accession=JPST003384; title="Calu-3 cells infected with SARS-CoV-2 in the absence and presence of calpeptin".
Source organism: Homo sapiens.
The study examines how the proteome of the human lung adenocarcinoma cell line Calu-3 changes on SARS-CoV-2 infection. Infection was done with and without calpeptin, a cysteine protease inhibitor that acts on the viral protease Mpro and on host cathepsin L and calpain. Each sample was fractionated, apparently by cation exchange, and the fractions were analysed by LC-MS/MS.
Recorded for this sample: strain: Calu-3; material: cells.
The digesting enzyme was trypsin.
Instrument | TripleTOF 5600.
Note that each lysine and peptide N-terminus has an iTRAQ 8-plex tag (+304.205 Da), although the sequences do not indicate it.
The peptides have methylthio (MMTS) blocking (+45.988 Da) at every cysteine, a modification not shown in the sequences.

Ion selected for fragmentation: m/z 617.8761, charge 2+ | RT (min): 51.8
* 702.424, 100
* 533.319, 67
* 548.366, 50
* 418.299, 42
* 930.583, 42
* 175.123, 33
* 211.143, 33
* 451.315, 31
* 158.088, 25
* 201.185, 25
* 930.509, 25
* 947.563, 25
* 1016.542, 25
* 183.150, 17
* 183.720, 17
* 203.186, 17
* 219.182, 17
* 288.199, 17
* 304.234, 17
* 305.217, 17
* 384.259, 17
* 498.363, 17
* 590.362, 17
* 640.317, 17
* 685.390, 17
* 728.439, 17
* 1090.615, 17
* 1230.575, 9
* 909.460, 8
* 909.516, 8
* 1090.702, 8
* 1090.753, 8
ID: LDGFPLLR 70%
Precursor neutral mass: 1233.738 Da
Interpreted peaks: 702.424 y6, 533.319 b2, 418.299 b1, 947.563 b6, 288.199 y2, 384.259 y3-NH3, 685.390 y6-NH3